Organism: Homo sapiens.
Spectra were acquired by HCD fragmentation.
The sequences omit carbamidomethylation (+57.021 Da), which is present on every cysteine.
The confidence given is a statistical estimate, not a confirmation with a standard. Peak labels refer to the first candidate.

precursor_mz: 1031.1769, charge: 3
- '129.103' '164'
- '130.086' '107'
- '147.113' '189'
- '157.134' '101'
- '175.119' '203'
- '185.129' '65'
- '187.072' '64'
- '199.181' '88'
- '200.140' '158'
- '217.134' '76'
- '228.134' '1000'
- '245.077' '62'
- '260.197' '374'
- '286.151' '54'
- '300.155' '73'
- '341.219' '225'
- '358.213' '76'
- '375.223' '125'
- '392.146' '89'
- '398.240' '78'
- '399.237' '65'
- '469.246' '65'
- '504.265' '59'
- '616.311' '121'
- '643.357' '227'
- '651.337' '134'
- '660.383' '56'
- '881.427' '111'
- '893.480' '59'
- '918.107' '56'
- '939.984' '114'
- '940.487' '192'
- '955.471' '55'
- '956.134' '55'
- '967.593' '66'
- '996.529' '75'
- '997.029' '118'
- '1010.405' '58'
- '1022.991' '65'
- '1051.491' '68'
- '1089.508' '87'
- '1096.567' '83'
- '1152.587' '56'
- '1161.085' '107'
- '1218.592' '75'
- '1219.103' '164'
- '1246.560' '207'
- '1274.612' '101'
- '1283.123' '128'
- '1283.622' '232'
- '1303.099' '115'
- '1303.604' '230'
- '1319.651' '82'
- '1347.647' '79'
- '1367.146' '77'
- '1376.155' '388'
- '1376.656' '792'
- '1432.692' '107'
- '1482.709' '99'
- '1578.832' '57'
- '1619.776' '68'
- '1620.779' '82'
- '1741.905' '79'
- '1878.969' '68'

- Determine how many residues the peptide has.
  Length: 26 residues.

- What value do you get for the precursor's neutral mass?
  It comes to 3090.509 Da, via (m/z − 1.00728) × 3.

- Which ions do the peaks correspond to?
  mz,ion
147.11,y1 +K
260.20,y2 +I
375.22,y3 +D
504.27,y4 +E
651.34,y5 +F
881.43,y7 +TE
1578.83,y13
1741.91,y14 +Y
1878.97,y15 +H
939.98,y15²⁺
996.53,y16²⁺ +L
1096.57,y18²⁺ +EA
1161.09,y19²⁺ +E
1218.59,y20²⁺ +D
1283.12,y21²⁺ +E
1347.65,y22²⁺ +E
1376.16,y23²⁺ +G
1432.69,y24²⁺ +L
955.47,y24³⁺
228.13,b2 +(carb)-AL
341.22,b3 +L
398.24,b4 +G
129.10,y1-H2O
130.09,y1-NH3
1274.61,y21-NH3²⁺
1367.15,y23-H2O²⁺
200.14,a2
157.13,internal AL-CO
185.13,internal AL
187.07,internal GE
245.08,internal ED
300.16,internal LGE
392.15,internal FED
940.49,y15²⁺ isotope
997.03,y16²⁺ isotope
1219.10,y20²⁺ isotope
1283.62,y21²⁺ isotope
1376.66,y23²⁺ isotope

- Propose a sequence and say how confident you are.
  {"(carb)-ALLGEEDEEALHYLTRVEVTEFEDIK": "99%"}